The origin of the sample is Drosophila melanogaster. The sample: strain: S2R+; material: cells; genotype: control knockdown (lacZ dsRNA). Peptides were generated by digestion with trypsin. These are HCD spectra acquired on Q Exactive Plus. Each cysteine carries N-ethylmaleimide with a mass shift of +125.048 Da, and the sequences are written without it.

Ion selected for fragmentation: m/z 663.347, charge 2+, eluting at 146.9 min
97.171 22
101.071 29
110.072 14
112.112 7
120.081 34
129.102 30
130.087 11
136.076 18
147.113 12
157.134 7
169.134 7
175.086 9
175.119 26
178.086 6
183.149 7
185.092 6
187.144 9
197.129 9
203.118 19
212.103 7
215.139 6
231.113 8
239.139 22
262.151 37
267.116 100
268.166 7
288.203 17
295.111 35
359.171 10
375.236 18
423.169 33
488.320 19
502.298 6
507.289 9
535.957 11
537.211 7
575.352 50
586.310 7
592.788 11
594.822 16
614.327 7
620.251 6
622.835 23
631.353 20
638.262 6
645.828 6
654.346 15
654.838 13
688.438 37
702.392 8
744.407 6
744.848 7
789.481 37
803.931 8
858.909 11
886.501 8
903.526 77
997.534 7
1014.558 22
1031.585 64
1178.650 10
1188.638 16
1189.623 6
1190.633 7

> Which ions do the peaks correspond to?
175.119: y1
262.151: y2
375.236: y3
488.320: y4
575.352: y5
688.438: y6
789.481: y7
903.526: y8
1031.585: y9
1178.650: y10
295.111: b2
423.169: b3
537.211: b4
638.262: b5
886.501: y8-NH3
1014.558: y9-NH3
507.289: y9-H2O^2+
231.113: b2-CH4SO
359.171: b3-CH4SO
620.251: b5-H2O
267.116: a2
631.353: parent-CH4SO^2+
654.346: parent-H2O^2+
654.838: parent-NH3^2+
187.144: TL-CO internal
197.129: TL-H2O internal
215.139: TL internal
101.071: Imm-Q
120.081: Imm-F

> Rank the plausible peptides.
M(+15.99)FQNTLSLLSR
Probability correct: 99%